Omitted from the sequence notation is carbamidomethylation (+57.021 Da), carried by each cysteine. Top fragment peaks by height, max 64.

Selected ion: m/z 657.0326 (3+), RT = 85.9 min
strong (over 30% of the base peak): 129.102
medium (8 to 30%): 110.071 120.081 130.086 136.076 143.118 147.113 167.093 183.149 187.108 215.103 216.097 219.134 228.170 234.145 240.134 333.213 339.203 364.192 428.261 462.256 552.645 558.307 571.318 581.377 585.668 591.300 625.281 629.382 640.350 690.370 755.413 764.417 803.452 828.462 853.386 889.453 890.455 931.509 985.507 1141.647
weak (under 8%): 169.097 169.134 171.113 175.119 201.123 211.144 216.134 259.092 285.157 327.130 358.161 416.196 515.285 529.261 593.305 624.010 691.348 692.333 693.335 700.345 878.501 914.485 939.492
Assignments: 147.113: y1 +K | 234.145: y2 +S | 333.213: y3 +V | 462.256: y4 +E | 591.300: y5 +E | 690.370: y6 +V | 803.452: y7 +L | 931.509: y8 +Q | 1141.647: y10 +PL | 764.417: y13++ +EEK | 552.645: y14+++ +K | 585.668: y15+++ +V | 624.010: y16+++ +D | 215.103: b2 +VD | 700.345: b6 | 129.102: y1-H2O | 130.086: y1-NH3 | 216.134: y2-H2O | 914.485: y8-NH3 | 755.413: y13-H2O++ | 187.108: a2 | 339.203: internal-PLQ | 358.161: internal-VEE | 515.285: internal-KEEK
Best hit: VDVKEEKPLQLVEEVSK, 99%
Modified residues: none
Molecular formula: C87H149N21O30
Calculated monoisotopic mass: 1968.0779 Da
Error: -1.0 ppm
Intensity explained: 52%
Bond coverage: 14 of 16
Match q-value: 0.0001
Precursor neutral mass: 1968.076 Da

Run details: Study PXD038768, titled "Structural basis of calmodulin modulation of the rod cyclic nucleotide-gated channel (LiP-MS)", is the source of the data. The sample material stems from Bos taurus. Sample conditions: material: rod outer segment membranes. The enzyme used for digestion was trypsin. Precursors were fragmented using HCD; instrument: Orbitrap Exploris 480.